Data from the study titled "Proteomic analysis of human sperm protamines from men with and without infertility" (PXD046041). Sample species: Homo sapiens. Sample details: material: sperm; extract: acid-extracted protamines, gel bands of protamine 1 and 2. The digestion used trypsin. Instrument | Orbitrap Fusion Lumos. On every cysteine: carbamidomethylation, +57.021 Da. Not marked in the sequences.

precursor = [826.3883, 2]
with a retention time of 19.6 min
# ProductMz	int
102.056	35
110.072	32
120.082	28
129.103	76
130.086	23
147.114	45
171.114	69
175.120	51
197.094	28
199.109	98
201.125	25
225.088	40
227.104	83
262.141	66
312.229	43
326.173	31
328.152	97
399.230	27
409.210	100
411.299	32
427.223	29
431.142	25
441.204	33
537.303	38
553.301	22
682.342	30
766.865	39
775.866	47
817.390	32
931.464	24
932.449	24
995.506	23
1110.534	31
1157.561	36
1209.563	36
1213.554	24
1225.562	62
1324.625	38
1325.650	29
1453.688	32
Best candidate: no reliable match
Neutral mass: 1650.762 Da